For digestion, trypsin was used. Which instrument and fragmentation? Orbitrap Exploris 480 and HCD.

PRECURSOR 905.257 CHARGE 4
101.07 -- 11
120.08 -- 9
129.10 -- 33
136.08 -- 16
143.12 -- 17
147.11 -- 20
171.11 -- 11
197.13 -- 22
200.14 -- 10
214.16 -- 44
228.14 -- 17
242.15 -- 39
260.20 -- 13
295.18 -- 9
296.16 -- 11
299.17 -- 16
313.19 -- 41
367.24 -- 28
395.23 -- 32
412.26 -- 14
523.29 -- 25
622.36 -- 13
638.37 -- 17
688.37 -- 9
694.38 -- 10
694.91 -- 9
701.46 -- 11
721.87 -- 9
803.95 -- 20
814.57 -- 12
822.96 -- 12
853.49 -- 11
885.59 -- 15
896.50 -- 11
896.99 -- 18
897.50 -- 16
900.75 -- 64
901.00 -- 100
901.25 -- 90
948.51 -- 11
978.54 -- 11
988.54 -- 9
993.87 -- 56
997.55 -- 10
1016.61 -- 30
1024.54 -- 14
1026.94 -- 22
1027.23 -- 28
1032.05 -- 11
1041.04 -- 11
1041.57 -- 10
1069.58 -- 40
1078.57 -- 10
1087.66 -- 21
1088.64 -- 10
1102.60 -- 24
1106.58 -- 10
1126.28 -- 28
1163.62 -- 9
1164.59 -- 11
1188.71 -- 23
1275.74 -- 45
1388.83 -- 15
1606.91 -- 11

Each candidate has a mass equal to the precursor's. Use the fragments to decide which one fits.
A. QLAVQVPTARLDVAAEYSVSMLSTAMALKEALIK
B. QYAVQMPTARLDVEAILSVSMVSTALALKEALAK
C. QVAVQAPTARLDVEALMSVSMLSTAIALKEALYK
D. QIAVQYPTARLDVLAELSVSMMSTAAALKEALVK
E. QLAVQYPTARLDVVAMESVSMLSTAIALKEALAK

A, i.e. QLAVQVPTARLDVAAEYSVSMLSTAMALKEALIK.

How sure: highly likely
What each peak is: 101.07 a1, 129.10 y1-H2O, 136.08 imm(Y), 143.12 internal AV-CO, 147.11 y1, 171.11 internal AV, 197.13 internal VP, 200.14 internal VQ-CO, 214.16 a2, 228.14 internal VQ, 242.15 b2, 260.20 y2, 295.18 b3-H2O, 296.16 b3-NH3, 299.17 internal AVQ, 313.19 b3, 395.23 b4-NH3, 412.26 b4, 523.29 b5-NH3, 622.36 b6-NH3, 638.37 y12^2+, 694.91 y13^2+, 701.46 y6, 803.95 y15^2+, 822.96 b16-H2O^2+, 853.49 y16^2+, 896.99 y17^2+, 900.75 parent-H2O^4+, 901.00 parent-NH3^4+, 901.25 parent-NH3^4+ isotope, 948.51 b18-NH3^2+, 978.54 y18^2+, 993.87 y28^3+, 997.55 b19-H2O^2+, 1016.61 y9, 1041.04 b20-H2O^2+, 1069.58 y30^3+, 1078.57 y20^2+, 1087.66 y10, 1102.60 y31^3+, 1106.58 b21-H2O^2+, 1126.28 y32^3+, 1163.62 y22^2+, 1188.71 y11, 1275.74 y12, 1388.83 y13, 1606.91 y15